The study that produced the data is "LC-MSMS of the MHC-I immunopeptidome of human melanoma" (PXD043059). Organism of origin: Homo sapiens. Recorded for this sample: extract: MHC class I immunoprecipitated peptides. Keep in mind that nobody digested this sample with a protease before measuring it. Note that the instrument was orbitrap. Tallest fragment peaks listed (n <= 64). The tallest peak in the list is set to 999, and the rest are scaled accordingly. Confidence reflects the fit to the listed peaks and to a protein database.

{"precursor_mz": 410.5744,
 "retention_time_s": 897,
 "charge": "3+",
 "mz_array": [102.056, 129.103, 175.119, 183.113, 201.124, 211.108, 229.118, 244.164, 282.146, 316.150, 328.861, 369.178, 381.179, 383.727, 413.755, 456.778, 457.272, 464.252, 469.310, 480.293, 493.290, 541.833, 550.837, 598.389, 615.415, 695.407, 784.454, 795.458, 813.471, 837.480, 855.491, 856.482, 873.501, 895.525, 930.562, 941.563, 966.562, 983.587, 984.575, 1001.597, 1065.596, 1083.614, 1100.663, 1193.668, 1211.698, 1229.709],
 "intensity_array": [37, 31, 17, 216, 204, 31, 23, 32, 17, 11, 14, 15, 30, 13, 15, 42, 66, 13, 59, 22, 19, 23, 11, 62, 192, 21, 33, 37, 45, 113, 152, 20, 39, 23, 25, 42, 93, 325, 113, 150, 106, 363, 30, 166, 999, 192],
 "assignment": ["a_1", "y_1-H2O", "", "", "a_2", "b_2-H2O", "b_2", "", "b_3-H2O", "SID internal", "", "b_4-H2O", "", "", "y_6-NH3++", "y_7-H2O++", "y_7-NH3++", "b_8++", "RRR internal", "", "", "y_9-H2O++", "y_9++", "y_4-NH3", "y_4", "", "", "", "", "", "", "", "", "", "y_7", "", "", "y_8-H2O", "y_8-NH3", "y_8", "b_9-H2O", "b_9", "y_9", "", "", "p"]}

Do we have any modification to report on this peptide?
Nope.

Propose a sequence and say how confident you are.
EVASIDRRRK [0.99]

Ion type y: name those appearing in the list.
y4, y7, y8 and y9.

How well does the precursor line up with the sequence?
The theoretical value, m/z 410.5739, yields a relative error of +1.1 ppm.

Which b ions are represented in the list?
b2, b8 and b9.

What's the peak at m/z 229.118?
Ion b_2 is the peak at m/z 229.118: the first 2 residues (EV), charge 1+.